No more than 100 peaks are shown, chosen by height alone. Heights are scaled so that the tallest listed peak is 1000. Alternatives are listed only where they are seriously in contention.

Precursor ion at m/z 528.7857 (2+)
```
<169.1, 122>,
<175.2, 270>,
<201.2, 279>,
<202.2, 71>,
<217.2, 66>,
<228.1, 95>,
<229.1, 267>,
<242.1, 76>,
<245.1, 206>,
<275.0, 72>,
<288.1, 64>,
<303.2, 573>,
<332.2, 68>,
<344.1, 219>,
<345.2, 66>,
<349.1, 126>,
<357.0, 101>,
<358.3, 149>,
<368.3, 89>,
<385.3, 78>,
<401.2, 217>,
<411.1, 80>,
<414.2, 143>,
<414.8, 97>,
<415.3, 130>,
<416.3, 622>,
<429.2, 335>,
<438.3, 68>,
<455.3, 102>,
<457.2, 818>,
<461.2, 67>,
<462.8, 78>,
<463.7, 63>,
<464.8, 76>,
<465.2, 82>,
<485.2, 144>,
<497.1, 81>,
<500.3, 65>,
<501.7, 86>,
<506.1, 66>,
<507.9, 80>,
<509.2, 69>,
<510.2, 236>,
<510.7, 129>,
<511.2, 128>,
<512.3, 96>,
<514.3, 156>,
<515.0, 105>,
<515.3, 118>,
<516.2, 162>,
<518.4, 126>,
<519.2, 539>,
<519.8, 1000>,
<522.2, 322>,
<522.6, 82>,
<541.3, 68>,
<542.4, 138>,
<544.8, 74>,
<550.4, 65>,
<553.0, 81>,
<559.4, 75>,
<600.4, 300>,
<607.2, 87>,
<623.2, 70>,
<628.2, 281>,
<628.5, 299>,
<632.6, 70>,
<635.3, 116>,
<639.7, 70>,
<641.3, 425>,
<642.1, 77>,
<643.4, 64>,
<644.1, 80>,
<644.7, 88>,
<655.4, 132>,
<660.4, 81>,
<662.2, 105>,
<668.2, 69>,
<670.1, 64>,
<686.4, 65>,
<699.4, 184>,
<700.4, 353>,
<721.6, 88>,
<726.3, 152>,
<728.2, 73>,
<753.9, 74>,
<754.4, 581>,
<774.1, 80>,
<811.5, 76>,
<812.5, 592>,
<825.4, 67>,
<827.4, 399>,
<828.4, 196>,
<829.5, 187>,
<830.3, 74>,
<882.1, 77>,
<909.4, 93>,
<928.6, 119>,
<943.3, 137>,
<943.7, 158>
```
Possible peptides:
1. (ac)-ADDLALLQR (0.99)
Formula: C45H77N13O16 | Monoisotopic mass: 1055.5611 Da | Precursor mass error: -4.0 ppm | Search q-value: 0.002 | Organism: Prymnesium parvum
Assignments:
175.2	y1
303.2	y2
416.3	y3
600.4	y5
414.8	y7^2
943.7	y8
229.1	b2
344.1	b3
457.2	b4
641.3	b6
754.4	b7
811.5	y7-NH3
510.2	b5-H2O
201.2	a2
500.3	a5
519.8	precursor-H2O^2
642.1	b6 iso1

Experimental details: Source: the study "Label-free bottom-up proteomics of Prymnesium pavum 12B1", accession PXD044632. Source organism: Prymnesium parvum. Sample details: strain: 12B1; material: lyophilized cell pellet; extract: tryptic peptides (urea/SDS lysate). Protease for the digest: trypsin. Instrument: Orbitrap Fusion, CID. Low-resolution MS/MS; allow 0.5 m/z on fragment masses.